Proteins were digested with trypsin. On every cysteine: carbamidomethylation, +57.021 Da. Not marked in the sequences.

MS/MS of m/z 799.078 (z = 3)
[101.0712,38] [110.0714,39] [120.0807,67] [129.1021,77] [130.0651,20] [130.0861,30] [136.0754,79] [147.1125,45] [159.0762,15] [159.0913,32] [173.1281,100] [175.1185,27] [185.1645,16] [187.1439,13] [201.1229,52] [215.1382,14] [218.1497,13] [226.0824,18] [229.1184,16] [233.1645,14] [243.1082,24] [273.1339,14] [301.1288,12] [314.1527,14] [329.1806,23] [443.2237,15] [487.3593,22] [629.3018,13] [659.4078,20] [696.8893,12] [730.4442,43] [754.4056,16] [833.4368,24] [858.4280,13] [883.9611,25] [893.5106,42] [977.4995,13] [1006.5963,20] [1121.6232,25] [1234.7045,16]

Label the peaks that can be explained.
  101.0712 immonium Q
  129.1021 y1-H2O
  130.0861 y1-NH3
  136.0754 immonium Y
  147.1125 y1
  159.0762 internal TG
  159.0913 immonium W
  173.1281 a2
  187.1439 internal TL-CO
  201.1229 b2
  215.1382 internal TL
  229.1184 internal LD
  243.1082 internal QN
  273.1339 internal NW-CO
  301.1288 internal NW
  329.1806 b3
  443.2237 b4
  487.3593 y4
  629.3018 b5
  659.4078 y6
  696.8893 y13(2+)
  730.4442 y7
  754.4056 y14(2+)
  833.4368 y16(2+)
  883.9611 y17(2+)
  893.5106 y8
  1006.5963 y9
  1121.6232 y10
  1234.7045 y11

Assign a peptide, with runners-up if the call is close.
1) SIQNWTGTN[Deamidated]GTLDIYAGDKLVK - 98%